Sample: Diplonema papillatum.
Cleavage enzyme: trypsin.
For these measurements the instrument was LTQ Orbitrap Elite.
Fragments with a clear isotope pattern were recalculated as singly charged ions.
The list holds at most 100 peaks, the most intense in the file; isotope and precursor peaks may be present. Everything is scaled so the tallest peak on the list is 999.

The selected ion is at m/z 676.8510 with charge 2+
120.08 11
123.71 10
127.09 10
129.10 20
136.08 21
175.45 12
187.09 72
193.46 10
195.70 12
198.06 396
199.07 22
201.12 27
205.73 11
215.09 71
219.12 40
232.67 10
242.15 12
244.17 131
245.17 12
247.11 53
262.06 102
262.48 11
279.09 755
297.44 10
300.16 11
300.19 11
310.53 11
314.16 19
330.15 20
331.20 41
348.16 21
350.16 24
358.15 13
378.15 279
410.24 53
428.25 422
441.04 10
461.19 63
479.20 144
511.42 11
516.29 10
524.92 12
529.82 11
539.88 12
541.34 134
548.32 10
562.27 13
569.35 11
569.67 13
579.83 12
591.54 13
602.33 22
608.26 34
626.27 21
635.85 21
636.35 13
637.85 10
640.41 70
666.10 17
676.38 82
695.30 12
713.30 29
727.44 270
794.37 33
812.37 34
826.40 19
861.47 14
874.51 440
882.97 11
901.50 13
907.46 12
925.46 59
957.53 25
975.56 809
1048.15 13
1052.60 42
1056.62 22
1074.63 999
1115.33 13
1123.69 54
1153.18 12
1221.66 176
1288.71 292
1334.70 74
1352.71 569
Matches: {"MM(ox)VTFSVIPSPK": 0.95}
PTMs: oxidation on M2; Explained intensity: 78%; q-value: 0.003; Protein match: Tubulin beta chain (Btub, D9YM19); Position in protein: 156-167; Measured neutral mass: 1351.687 Da
Interpreted peaks: F immonium = 120.08, y1-H2O = 129.10, internal VT = 201.12, b2-CH4SO = 215.09, internal M(ox)V-CO = 219.12, y2 = 244.17, y2 isotope = 245.17, internal M(ox)V = 247.11, b2 = 279.09, internal SVI = 300.19, b3-CH4SO = 314.16, internal M(ox)VT-H2O = 330.15, y3 = 331.20, internal M(ox)VT = 348.16, a3 = 350.16, b3 = 378.15, y4-H2O = 410.24, y4 = 428.25, b4-H2O = 461.19, b4 = 479.20, y5 = 541.34, b5-CH4SO = 562.27, y11-H2O(2+) = 602.33, b5-H2O = 608.26, b5 = 626.27, y6 = 640.41, y7 = 727.44, b7 = 812.37, y8 = 874.51, b8 = 925.46, y9 = 975.56, y10-H2O = 1056.62, y10 = 1074.63, y11 = 1221.66, precursor = 1352.71